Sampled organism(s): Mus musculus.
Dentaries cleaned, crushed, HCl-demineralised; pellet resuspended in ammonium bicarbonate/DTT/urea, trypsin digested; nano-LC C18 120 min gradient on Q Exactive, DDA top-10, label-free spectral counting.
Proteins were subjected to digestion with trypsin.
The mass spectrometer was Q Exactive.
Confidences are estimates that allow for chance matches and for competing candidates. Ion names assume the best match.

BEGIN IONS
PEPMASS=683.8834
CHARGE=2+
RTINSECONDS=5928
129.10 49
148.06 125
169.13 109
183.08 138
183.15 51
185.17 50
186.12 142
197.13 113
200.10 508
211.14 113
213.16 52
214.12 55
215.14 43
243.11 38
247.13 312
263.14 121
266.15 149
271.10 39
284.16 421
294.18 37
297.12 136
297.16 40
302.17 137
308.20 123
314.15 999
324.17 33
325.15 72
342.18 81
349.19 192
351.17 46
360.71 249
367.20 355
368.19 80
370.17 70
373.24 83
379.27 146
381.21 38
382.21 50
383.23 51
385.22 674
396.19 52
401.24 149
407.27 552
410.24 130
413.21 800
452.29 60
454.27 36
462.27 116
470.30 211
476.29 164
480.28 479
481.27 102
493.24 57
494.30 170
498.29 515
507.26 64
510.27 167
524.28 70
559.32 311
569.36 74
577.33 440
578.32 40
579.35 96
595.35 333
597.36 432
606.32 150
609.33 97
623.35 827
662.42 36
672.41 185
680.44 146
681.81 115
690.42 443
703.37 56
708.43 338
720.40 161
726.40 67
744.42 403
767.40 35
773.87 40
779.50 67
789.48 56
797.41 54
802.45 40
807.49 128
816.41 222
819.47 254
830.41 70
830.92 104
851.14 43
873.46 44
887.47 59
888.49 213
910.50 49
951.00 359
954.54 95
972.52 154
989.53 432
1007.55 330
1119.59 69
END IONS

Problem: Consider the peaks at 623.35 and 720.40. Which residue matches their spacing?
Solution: The gap amounts to 97.05; the matching residue is proline (P) at residue mass 97.05.

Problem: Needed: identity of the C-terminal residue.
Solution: E, that is, glutamate.

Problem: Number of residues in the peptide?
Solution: Residues: 13.

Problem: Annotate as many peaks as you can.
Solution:
148.06	y1
183.08	b2-NH3
200.10	b2
247.13	y2
266.15	internal PVS-H2O
284.16	internal PVS
297.12	b3-NH3
302.17	internal STL
308.20	internal PLP
314.15	b3
342.18	internal QNV
385.22	a4
396.19	b4-NH3
401.24	internal VSTL
407.27	internal VPLP
413.21	b4
493.24	b5-NH3
494.30	internal PLPVS
498.29	internal PVSTL
510.27	b5
595.35	internal PLPVST
597.36	internal PVSTLV
606.32	b6-NH3
623.35	b6
703.37	b7-NH3
720.40	b7
726.40	y7-H2O
744.42	y7
802.45	b8-NH3
819.47	b8
1007.55	b10

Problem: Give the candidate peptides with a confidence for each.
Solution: AQNVPLPVSTLVE (firm)